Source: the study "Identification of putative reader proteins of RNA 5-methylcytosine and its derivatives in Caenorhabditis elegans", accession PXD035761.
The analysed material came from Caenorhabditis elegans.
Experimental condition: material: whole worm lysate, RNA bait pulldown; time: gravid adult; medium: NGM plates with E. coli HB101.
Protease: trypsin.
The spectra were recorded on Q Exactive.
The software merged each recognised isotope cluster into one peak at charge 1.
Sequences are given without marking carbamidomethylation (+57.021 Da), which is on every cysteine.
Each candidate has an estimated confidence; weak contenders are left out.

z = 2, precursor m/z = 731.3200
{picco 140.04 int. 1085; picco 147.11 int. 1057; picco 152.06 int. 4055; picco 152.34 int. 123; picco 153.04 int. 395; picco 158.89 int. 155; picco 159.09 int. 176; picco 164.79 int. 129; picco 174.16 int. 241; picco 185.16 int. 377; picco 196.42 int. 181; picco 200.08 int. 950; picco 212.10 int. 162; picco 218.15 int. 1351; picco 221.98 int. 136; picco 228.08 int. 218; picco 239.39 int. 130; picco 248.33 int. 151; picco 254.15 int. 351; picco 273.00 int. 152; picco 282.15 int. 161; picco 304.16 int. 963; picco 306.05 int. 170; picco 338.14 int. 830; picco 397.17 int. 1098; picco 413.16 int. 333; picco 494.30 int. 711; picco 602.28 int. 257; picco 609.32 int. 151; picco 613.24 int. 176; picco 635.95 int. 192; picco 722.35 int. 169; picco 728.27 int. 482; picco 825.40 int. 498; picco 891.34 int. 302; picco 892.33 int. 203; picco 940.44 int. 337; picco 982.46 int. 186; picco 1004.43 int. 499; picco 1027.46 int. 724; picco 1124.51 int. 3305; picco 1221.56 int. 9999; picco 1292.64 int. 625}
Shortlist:
1) [Gln->pyro-Glu]-QEPPSDSEDYIAK, 0.99
Elemental formula: C63H92N14O26
Calculated monoisotopic mass: 1460.6307 Da
Error: -3.6 ppm
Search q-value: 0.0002
Protein match: SRRM2 protein homolog rsr-2 (rsr-2, Q9U213)
Residues: 364-376
Order taken from the database: Q1-E2, S5-D6, S7-E8, Y10-I11
Peak identities: 147.11 is y_1 | 218.15 is y_2 | 494.30 is y_4 | 609.32 is y_5 | 825.40 is y_7 | 1027.46 is y_9 | 1124.51 is y_10 | 1221.56 is y_11 | 338.14 is b_3 | 602.28 is y_11-H2O^2+ | 397.17 is int(PPSD)